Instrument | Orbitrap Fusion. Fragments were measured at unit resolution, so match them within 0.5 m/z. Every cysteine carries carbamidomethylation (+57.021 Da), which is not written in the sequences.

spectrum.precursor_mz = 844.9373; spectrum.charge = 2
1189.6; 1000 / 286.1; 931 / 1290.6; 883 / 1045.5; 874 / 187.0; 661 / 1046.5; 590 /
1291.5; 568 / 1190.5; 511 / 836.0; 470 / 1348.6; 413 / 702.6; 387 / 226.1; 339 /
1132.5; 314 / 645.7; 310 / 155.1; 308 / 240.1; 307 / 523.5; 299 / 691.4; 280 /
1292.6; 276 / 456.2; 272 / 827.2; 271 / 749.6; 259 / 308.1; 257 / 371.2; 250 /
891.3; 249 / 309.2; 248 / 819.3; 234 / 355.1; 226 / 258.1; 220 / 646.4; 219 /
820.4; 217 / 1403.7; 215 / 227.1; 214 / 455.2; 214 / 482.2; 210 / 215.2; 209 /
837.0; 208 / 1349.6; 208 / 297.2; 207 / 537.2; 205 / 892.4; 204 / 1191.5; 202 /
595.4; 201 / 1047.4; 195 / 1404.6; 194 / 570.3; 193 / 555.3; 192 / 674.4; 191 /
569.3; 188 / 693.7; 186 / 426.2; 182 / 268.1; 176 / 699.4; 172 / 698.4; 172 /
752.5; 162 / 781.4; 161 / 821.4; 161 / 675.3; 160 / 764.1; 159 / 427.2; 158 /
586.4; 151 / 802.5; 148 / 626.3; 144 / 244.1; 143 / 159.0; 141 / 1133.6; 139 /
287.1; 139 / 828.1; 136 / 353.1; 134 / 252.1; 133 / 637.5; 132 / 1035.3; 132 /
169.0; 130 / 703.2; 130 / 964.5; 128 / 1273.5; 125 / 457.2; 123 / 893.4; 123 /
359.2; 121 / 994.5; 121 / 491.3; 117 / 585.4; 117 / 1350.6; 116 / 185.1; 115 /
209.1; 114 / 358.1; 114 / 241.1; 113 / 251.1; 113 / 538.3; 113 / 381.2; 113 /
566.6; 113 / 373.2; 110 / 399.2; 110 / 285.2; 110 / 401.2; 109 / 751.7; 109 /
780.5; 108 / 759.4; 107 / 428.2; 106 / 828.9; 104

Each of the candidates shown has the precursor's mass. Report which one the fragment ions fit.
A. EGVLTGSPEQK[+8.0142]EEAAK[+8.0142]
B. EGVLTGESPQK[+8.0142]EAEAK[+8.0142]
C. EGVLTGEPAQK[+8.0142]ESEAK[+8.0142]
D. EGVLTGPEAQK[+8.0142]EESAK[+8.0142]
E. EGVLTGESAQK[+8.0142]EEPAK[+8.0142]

Option A, EGVLTGSPEQK[+8.0142]EEAAK[+8.0142].

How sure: 0.99
Peak labels: {"y1": 155.1, "y2": 226.1, "y3": 297.2, "y4": 426.2, "y5": 555.3, "y6": 691.4, "y7": 819.3, "y9": 1045.5, "y9(2+)": 523.5, "y10": 1132.5, "y11": 1189.6, "y11(2+)": 595.4, "y12": 1290.6, "y12(2+)": 645.7, "y13": 1403.7, "y13(2+)": 702.6, "y15(2+)": 780.5, "b2": 187.0, "b3": 286.1, "b4": 399.2, "y2-NH3": 209.1, "y5-H2O": 537.2, "y12-NH3": 1273.5, "b2-H2O": 169.0, "b3-H2O": 268.1, "b4-H2O": 381.2, "b5-H2O": 482.2, "b7-H2O": 626.3, "a2": 159.0, "a3": 258.1, "a4": 371.2, "parent-H2O(2+)": 836.0, "y9 iso1": 1046.5, "y10 iso1": 1133.6, "y11 iso1": 1190.5, "y12 iso1": 1291.5, "y13 iso1": 1404.6}